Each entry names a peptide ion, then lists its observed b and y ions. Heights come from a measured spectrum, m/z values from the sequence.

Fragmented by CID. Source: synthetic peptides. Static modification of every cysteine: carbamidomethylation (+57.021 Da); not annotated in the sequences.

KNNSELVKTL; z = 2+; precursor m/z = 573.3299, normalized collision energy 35
233.150 20 y(2)
243.145 2 b(2)
287.135 1 b(5)^2
287.202 1 y(5)^2
357.188 2 b(3)
361.245 27 y(3)
393.211 3 b(7)^2
395.239 1 y(7)^2
444.220 3 b(4)
452.261 1 y(8)^2
457.259 5 b(8)^2
460.313 8 y(4)
507.783 64 b(9)^2
686.347 15 b(6)
702.440 3 y(6)
785.415 100 b(7)
789.472 5 y(7)
903.515 5 y(8)
913.510 85 b(8)
1014.558 1 b(9)
1017.557 34 y(9)

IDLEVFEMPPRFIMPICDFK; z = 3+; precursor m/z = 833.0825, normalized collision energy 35
285.123 1 y(4)^2
294.181 3 y(2)
342.202 3 b(3)
390.191 1 y(6)^2
409.208 1 y(3)
471.245 3 b(4)
512.254 1 y(8)^2
569.239 1 y(4)
570.313 7 b(5)
663.839 1 y(10)^2
682.323 1 y(5)
712.365 5 y(11)^2
717.382 4 b(6)
737.874 3 b(12)^2
760.891 100 y(12)^2
779.376 11 y(6)
794.416 6 b(13)^2
826.411 5 y(13)^2
846.424 4 b(7)
859.936 2 b(14)^2
890.933 23 y(14)^2
908.462 1 b(15)^2
910.416 7 y(7)
965.004 69 b(16)^2
977.465 21 b(8)
1014.001 34 y(16)^2
1023.500 1 y(8)
1045.020 1 b(17)^2
1074.518 1 b(9)
1102.533 1 b(18)^2
1170.569 1 y(9)
1171.570 1 b(10)
1176.067 1 b(19)^2
1326.670 1 y(10)
1327.672 1 b(11)
1423.723 1 y(11)
1474.740 1 b(12)
1520.775 1 y(12)
1587.824 1 b(13)
1718.865 1 b(14)

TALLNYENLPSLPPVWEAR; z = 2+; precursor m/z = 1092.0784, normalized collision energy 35
375.199 1 y(3)
399.260 1 b(4)
513.303 1 b(5)
561.278 4 y(4)
576.314 1 y(10)^2
632.856 1 y(11)^2
660.346 1 y(5)
676.366 1 b(6)
754.399 1 y(13)^2
757.399 2 y(6)
805.409 1 b(7)
835.930 1 y(14)^2
854.452 100 y(7)
892.952 1 y(15)^2
919.452 3 b(8)
949.494 1 y(16)^2
967.536 3 y(8)
1006.036 1 y(17)^2
1032.536 30 b(9)
1041.555 1 y(18)^2
1054.568 2 y(9)
1129.589 1 b(10)
1151.621 76 y(10)
1216.621 2 b(11)
1264.705 4 y(11)
1329.705 28 b(12)
1378.748 4 y(12)
1426.758 1 b(13)
1507.790 4 y(13)
1523.810 1 b(14)
1622.879 1 b(15)
1670.854 1 y(14)
1784.897 1 y(15)
1808.958 1 b(16)
1897.981 1 y(16)
1938.001 1 b(17)

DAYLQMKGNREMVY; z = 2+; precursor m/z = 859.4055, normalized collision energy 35
281.150 2 y(2)
350.135 52 b(3)
412.190 2 y(3)
454.221 1 b(8)^2
463.219 27 b(4)
498.750 1 y(8)^2
511.242 1 b(9)^2
541.233 2 y(4)
564.270 6 y(9)^2
589.293 9 b(10)^2
591.277 16 b(5)
628.300 8 y(10)^2
653.814 12 b(11)^2
684.842 29 y(11)^2
697.334 17 y(5)
719.334 23 b(12)^2
722.318 30 b(6)
766.373 28 y(12)^2
768.869 95 b(13)^2
801.892 89 y(13)^2
811.377 17 y(6)
850.413 20 b(7)
868.398 100 y(7)
907.434 6 b(8)
996.493 64 y(8)
1021.477 6 b(9)
1127.534 58 y(9)
1177.578 9 b(10)
1255.592 30 y(10)
1306.621 7 b(11)
1368.676 8 y(11)
1437.661 4 b(12)
1531.740 1 y(12)
1536.730 1 b(13)

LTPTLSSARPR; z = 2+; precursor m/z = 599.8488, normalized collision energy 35
175.119 1 y(1)
215.139 2 b(2)
272.172 5 y(2)
312.192 1 b(3)
337.191 4 y(6)^2
413.239 1 b(4)
428.273 2 y(3)
444.257 5 y(8)^2
464.267 2 b(9)^2
492.783 100 y(9)^2
499.310 6 y(4)
512.793 2 b(10)^2
526.324 3 b(5)
543.307 15 y(10)^2
586.342 6 y(5)
613.356 4 b(6)
673.374 7 y(6)
700.388 1 b(7)
771.425 1 b(8)
786.458 4 y(7)
887.506 2 y(8)
927.526 8 b(9)
984.559 8 y(9)
1024.579 2 b(10)
1085.606 3 y(10)

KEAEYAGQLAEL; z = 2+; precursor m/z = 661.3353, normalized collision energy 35
258.145 2 b(2)
261.145 7 y(2)
329.182 3 b(3)
332.182 5 y(3)
439.206 1 b(8)^2
445.266 9 y(4)
458.225 17 b(4)
495.748 8 b(9)^2
531.267 18 b(10)^2
573.324 9 y(5)
595.788 100 b(11)^2
621.288 18 b(5)
630.346 13 y(6)
692.325 22 b(6)
701.383 11 y(7)
749.346 5 b(7)
864.446 12 y(8)
877.405 21 b(8)
990.489 27 b(9)
993.489 3 y(9)
1061.526 47 b(10)
1064.526 2 y(10)
1190.569 5 b(11)
1193.568 1 y(11)

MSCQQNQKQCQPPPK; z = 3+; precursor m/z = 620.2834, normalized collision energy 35
219.080 5 b(2)
244.166 2 y(2)
341.218 7 y(3)
379.110 4 b(3)
427.713 2 y(7)^2
438.271 26 y(4)
491.761 9 y(8)^2
503.216 2 b(8)^2
507.169 5 b(4)
555.790 6 y(9)^2
566.330 4 y(5)
567.245 6 b(9)^2
612.811 17 y(10)^2
635.228 4 b(5)
676.841 16 y(11)^2
711.290 6 b(11)^2
726.360 12 y(6)
740.870 29 y(12)^2
749.271 2 b(6)
759.816 3 b(12)^2
808.342 1 b(13)^2
820.885 74 y(13)^2
854.419 9 y(7)
856.869 12 b(14)^2
864.401 100 y(14)^2
877.329 4 b(7)
982.514 1 y(8)
1005.424 1 b(8)
1110.572 1 y(9)
1133.483 1 b(9)
1224.615 1 y(10)
1293.513 1 b(10)
1352.674 1 y(11)
1421.572 1 b(11)

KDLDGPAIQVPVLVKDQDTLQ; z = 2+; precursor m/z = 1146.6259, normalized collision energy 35
357.213 2 b(3)
361.208 1 y(3)
472.240 43 b(4)
476.235 1 y(4)
519.285 1 b(10)^2
529.262 2 b(5)
604.294 6 y(5)
617.346 1 b(12)^2
626.314 1 b(6)
628.348 1 y(11)^2
697.352 7 b(7)
719.321 3 y(6)
723.422 1 b(14)^2
741.912 1 y(13)^2
787.469 1 b(15)^2
798.454 1 y(14)^2
810.436 28 b(8)
844.983 4 b(16)^2
847.416 35 y(7)
882.499 2 y(16)^2
909.012 11 b(17)^2
911.009 11 y(17)^2
938.494 20 b(9)
946.484 19 y(8)
966.525 65 b(18)^2
968.523 3 y(18)^2
1017.049 11 b(19)^2
1025.065 10 y(19)^2
1037.563 93 b(10)
1059.568 25 y(9)
1073.591 68 b(20)^2
1082.578 8 y(20)^2
1134.615 1 b(11)
1158.636 1 y(10)
1233.684 16 b(12)
1255.689 100 y(11)
1346.768 13 b(13)
1354.758 21 y(12)
1445.836 31 b(14)
1482.816 11 y(13)
1573.931 10 b(15)
1595.900 6 y(14)
1666.937 2 y(15)
1688.958 13 b(16)
1763.990 6 y(16)
1817.017 1 b(17)
1821.012 58 y(17)
1932.044 1 b(18)
1936.039 2 y(18)